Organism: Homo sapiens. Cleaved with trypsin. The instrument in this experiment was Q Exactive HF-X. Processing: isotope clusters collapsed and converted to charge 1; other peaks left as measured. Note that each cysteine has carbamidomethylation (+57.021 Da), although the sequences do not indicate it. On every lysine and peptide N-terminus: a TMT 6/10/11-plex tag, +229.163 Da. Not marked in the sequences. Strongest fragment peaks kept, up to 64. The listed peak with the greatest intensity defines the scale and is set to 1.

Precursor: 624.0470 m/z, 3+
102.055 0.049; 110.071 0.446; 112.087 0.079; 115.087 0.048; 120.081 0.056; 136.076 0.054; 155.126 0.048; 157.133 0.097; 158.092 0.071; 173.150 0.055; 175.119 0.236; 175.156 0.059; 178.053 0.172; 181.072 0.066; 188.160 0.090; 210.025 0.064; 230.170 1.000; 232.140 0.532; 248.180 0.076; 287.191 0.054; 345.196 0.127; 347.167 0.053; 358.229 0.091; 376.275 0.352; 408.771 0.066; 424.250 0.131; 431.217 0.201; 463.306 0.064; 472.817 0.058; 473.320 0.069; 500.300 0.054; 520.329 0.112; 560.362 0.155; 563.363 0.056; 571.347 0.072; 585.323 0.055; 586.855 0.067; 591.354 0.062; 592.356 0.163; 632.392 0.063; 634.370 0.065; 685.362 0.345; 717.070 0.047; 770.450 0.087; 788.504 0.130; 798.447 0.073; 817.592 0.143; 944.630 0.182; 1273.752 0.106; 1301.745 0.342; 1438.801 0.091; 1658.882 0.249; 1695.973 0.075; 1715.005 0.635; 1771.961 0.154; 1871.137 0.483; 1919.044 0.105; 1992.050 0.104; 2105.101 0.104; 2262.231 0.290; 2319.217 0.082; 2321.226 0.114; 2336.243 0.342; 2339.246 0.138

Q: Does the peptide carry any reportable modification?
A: No modification to report.

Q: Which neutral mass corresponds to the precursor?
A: 1869.119 Da. Working: subtract the proton mass 1.00728 from the m/z, then multiply by 3.

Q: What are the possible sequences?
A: GHFNIQPNKK (confidence 99%)

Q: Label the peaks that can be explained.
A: H immonium 110.07, F immonium 120.08, whole tag 230.17, b1 287.19, y1 376.28, b2 424.25, y4^2 472.82, y4^2 M+1 473.32, b4 685.36, a5 770.45, b5 798.45, y4 944.63

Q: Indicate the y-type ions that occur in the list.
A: y1 and y4.